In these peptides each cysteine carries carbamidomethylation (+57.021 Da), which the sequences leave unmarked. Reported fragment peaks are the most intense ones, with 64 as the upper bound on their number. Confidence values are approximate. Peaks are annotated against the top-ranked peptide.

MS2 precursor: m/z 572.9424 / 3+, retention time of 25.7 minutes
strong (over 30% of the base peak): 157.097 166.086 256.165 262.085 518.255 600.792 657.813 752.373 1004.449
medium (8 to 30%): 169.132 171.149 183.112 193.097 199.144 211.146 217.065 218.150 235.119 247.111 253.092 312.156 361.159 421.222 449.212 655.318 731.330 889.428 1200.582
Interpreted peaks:
| m/z | ion |
|---|---|
| 518.26 | y6 |
| 655.32 | y7 |
| 752.37 | y8 |
| 889.43 | y9 |
| 1004.45 | y10 |
| 1200.58 | y12 |
| 600.79 | y12^2+ |
| 657.81 | y13^2+ |
| 731.33 | y14^2+ |
| 157.10 | b2 |
| 256.17 | b3 |
| 171.15 | internal-VV-28 |
| 199.14 | internal-VV |
| 235.12 | internal-HP |
| 247.11 | internal-VM(+15.99) |
| 253.09 | internal-DH |
| 262.09 | internal-M(+15.99)N |
| 312.16 | internal-PVD |
| 449.21 | internal-PVDH |
Leading candidate: GVVM(+15.99)NPVDHPHGGGE(+14.02)GK
Confidence: 0.60
Alternatives: GVVM(+15.99)NPVDHPHGGGEGK(+14.02) (confidence 0.20); something else (confidence 0.20)
Neutral mass: 1715.805 Da

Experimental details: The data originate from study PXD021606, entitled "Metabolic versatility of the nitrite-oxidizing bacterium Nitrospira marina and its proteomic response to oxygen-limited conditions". Source species: Nitrospira marina Nb-295. Proteins were subjected to digestion with trypsin. The instrument was Q Exactive.